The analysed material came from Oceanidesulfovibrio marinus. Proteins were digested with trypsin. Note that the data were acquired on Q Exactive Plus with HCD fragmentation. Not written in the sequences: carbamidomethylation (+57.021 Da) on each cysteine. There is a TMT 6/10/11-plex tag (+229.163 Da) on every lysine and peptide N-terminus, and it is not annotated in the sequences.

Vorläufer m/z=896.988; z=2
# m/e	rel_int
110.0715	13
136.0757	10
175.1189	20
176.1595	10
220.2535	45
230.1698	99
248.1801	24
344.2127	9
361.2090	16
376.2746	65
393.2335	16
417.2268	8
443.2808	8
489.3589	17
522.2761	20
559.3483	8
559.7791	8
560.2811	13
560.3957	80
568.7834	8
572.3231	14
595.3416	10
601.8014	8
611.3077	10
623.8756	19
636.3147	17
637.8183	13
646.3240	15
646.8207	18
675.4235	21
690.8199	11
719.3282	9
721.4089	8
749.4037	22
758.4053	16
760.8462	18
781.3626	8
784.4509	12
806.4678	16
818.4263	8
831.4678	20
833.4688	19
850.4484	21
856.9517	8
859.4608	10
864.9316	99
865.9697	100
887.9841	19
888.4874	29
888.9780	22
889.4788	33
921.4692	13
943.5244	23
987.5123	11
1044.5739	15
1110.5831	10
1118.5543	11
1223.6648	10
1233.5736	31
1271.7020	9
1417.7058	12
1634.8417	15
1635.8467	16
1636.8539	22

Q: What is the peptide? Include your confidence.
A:
* YENLTHMDALK, probability 99%

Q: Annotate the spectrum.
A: [(110.0715, "imm(H)"), (136.0757, "imm(Y)"), (230.1698, "tag ion"), (376.2746, "y1"), (393.2335, "b1"), (489.3589, "y2"), (522.2761, "b2"), (559.7791, "b7(2+)"), (560.3957, "y3"), (636.3147, "b3"), (675.4235, "y4"), (721.4089, "a4"), (749.4037, "b4"), (806.4678, "y5"), (850.4484, "b5"), (887.9841, "parent-H2O(2+)"), (888.4874, "parent-NH3(2+)"), (943.5244, "y6"), (987.5123, "b6"), (1044.5739, "y7"), (1118.5543, "b7"), (1233.5736, "b8"), (1271.7020, "y9"), (1417.7058, "b10")]

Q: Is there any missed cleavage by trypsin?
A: The peptide contains none.